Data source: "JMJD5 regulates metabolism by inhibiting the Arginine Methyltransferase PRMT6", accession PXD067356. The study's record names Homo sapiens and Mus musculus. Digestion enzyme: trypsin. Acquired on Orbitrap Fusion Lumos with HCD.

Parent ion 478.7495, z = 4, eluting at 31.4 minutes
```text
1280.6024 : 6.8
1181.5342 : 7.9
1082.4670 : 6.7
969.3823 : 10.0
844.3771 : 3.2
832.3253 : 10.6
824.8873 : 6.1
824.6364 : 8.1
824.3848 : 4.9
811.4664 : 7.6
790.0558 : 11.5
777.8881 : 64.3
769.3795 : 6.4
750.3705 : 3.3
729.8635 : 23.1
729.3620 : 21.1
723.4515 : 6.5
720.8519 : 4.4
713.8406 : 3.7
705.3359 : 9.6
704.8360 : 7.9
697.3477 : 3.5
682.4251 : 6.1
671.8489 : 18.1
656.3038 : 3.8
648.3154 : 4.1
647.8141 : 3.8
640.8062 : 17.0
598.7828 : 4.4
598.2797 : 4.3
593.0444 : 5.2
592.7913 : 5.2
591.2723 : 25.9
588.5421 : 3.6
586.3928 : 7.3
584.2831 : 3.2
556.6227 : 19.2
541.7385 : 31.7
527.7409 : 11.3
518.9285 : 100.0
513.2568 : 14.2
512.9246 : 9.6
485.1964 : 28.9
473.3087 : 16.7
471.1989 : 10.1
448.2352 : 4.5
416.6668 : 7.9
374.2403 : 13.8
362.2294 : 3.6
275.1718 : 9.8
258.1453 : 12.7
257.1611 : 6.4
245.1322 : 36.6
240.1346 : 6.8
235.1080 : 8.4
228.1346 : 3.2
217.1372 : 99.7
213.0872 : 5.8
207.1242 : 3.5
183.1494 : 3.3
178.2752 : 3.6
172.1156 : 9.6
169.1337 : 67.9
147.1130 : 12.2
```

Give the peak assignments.
mz,ion
147.1130,y1
213.0872,int. PD
217.1372,a2
228.1346,int. VQ
245.1322,b2
257.1611,y2-H2O
258.1453,y2-NH3
275.1718,y2
362.2294,y6^2+
374.2403,y3
448.2352,y11^3+
473.3087,y4
518.9285,y13^3+
556.6227,y14^3+
586.3928,y5
671.8489,y11^2+
720.8519,y12-NH3^2+
723.4515,y6
729.3620,y12^2+
729.8635,y12^2+ iso1
769.3795,y13-NH3^2+
777.8881,y13^2+

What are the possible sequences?
LMLPDTC(cam)RSDHIVVQK
How sure: 0.99

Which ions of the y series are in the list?
y1, y2, y3, y4, y5, y6, y11, y12, y13 and y14.

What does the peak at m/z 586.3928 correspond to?
m/z 586.3928 is due to y5, that is, the last 5 residues (IVVQK), charge 1+.